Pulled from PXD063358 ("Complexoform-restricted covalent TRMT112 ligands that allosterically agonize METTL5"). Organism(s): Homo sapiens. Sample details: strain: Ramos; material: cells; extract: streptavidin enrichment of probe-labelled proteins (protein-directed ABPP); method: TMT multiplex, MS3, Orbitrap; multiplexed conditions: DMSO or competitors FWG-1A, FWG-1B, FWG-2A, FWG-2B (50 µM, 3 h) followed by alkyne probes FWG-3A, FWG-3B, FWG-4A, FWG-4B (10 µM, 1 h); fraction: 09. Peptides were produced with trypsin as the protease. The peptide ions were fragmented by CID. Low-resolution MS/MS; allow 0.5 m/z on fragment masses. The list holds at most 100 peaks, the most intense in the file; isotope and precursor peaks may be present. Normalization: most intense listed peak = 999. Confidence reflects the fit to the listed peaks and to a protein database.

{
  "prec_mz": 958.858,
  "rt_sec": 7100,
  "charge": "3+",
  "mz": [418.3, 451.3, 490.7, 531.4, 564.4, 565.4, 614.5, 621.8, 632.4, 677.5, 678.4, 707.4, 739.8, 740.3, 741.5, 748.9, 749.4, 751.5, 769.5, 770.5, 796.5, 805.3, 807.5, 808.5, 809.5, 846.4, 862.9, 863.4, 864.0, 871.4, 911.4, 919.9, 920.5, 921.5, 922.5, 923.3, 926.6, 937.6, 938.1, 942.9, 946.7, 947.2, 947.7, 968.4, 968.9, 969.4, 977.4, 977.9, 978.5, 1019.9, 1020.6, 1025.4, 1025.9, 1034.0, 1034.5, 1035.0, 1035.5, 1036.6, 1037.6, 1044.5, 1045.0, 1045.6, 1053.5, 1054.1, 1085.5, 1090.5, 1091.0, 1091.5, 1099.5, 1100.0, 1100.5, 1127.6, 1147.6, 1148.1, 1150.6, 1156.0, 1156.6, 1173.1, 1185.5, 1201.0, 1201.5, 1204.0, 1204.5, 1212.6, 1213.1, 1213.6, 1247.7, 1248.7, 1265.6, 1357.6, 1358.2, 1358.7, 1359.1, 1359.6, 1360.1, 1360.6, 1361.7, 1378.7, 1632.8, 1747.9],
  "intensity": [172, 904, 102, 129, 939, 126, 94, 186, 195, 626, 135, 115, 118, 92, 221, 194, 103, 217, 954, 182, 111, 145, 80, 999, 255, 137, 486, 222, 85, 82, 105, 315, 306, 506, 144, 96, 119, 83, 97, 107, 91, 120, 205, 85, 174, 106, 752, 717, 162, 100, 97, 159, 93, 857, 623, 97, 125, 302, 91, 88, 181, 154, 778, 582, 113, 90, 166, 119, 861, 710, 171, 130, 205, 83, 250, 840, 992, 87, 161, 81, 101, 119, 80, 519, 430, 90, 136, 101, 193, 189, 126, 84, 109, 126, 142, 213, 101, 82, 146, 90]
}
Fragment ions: 418.3: b1, 451.3: y1, 490.7: b6(2+), 531.4: b2, 564.4: y2, 565.4: y2+i, 632.4: b3, 677.5: y3, 678.4: y3+i, 741.5: a4, 748.9: b11(2+), 769.5: b4, 770.5: b4+i, 796.5: b12-H2O(2+), 808.5: y4, 809.5: y4+i, 862.9: b13(2+), 919.9: b14(2+), 921.5: y5, 922.5: y5+i, 977.4: b15(2+), 1034.0: b16(2+), 1036.6: y6, 1037.6: y6+i, 1053.5: y16(2+), 1099.5: b17(2+), 1127.6: b7, 1150.6: y7, 1156.0: b18(2+), 1173.1: y18(2+), 1212.6: b19(2+), 1247.7: y8-H2O, 1265.6: y8, 1378.7: y9, 1747.9: y13
Peptide matches:
- [+304.2071]-IITHPNFNGN[-17.0265]TLDNDIMLIK[+304.2071] | 50%
- [+304.2071]-IITHPNFN[-17.0265]GNTLDNDIMLIK[+304.2071] | 25%
- anything else | 25%
The fragments leave the site open.